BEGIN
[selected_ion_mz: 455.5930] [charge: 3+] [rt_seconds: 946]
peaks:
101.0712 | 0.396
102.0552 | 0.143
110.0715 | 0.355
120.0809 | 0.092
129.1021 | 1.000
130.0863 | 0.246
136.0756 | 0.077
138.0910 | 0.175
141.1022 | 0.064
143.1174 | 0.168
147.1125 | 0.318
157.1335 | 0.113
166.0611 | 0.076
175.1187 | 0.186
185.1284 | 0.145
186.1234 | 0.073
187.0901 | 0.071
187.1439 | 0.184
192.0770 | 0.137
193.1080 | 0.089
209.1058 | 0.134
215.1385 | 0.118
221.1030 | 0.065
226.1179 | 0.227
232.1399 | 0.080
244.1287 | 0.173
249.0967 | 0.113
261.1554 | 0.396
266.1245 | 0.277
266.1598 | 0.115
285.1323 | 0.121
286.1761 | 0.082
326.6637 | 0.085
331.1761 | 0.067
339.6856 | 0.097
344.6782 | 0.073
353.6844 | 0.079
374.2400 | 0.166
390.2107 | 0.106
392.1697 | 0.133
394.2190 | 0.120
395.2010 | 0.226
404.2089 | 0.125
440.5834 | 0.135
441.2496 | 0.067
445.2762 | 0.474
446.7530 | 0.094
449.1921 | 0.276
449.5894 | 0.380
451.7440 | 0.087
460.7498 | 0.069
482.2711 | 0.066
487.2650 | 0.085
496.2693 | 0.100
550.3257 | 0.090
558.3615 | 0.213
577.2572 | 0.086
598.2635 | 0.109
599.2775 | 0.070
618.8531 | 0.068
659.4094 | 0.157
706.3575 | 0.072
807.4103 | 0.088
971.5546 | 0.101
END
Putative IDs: {"AH(+57.02)KPGSATIALNK": "40%", "(+57.02)-AHKPGSATIALNK": "40%"}
Localization is not certain.
Fragment ions for the first candidate: 147.1125 -> y(1) +K | 261.1554 -> y(2) +N | 374.2400 -> y(3) +L | 445.2762 -> y(4) +A | 558.3615 -> y(5) +I | 659.4094 -> y(6) +T | 971.5546 -> y(10) | 550.3257 -> y(11)++ +K | 266.1245 -> b(2) +AH(+57.02) | 394.2190 -> b(3) +K | 706.3575 -> b(7) | 353.6844 -> b(7)++ | 807.4103 -> b(8) +T | 404.2089 -> b(8)++ | 460.7498 -> b(9)++ +I | 496.2693 -> b(10)++ +A | 129.1021 -> y(1)-H2O | 130.0863 -> y(1)-NH3 | 244.1287 -> y(2)-NH3 | 344.6782 -> b(7)-H2O++ | 395.2010 -> b(8)-H2O++ | 451.7440 -> b(9)-H2O++ | 487.2650 -> b(10)-H2O++ | 449.5894 -> prec-H2O+++ | 157.1335 -> internal IA-CO | 185.1284 -> internal IA | 187.1439 -> internal TI-CO | 215.1385 -> internal TI | 286.1761 -> internal ATI | 110.0715 -> imm H

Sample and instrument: Experimental condition: method: data-dependent acquisition. Enzymatic digestion was performed using trypsin. Peptides were fragmented with HCD.